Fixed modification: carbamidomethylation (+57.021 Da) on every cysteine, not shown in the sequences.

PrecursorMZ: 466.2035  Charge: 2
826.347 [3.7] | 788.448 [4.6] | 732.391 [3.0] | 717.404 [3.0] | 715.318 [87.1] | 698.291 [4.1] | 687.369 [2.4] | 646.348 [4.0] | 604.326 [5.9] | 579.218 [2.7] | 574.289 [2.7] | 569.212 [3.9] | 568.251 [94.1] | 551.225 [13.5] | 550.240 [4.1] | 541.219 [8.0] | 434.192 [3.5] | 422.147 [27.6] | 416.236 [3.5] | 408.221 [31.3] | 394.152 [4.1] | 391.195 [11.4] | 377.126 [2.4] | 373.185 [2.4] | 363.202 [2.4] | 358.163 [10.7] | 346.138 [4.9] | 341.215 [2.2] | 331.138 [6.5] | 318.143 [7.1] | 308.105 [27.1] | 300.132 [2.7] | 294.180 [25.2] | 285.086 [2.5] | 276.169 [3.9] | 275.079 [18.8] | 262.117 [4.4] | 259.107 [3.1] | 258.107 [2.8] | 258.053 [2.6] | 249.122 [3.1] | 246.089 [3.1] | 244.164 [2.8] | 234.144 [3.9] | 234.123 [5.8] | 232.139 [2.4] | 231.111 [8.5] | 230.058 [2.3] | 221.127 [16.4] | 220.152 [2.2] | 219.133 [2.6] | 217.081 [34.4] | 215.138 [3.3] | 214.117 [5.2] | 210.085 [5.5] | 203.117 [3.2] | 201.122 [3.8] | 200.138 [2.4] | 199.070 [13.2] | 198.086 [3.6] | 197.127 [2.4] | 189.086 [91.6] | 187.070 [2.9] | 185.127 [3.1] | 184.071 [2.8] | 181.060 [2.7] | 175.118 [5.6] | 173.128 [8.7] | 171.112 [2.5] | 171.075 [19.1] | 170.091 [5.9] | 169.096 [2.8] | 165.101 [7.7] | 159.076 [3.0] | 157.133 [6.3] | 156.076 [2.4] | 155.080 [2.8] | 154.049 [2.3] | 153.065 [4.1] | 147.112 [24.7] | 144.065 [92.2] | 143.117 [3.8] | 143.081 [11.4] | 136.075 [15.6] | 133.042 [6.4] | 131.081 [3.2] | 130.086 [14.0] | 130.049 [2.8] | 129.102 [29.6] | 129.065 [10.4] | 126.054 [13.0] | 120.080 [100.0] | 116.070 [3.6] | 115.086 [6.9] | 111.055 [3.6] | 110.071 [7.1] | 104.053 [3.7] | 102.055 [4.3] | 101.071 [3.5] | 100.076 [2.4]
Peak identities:
120.080	F immonium
129.102	y1-H2O
130.086	y1-NH3
133.042	C(cam) immonium
147.112	y1
189.086	a2
199.070	b2-H2O
217.081	b2
221.127	internal TF-CO
231.111	internal TF-H2O
234.123	internal NF-CO
249.122	internal TF
262.117	internal NF
275.079	internal CN
276.169	y2-H2O
294.180	y2
308.105	internal FC
346.138	b3-H2O
358.163	y5++
391.195	y3-NH3
408.221	y3
422.147	internal FCN
550.240	y4-H2O
551.225	y4-NH3
568.251	y4
569.212	internal FCNF
698.291	y5-NH3
715.318	y5
Leading candidate: DTFCNFK
Est. probability: 99%
Mods: only the fixed ones
Calculated monoisotopic mass: 930.3906 Da
Precursor error: +2.0 ppm
Share of listed intensity explained: 64%
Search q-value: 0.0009
Order taken from the database: D1-T2

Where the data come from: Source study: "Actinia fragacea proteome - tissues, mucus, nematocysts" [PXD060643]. Sample organism: Actinia fragacea. Recorded for this sample: extract: SDT buffer protein extract, trypsin digest. For digestion, trypsin was used. For these measurements the instrument was Q Exactive HF.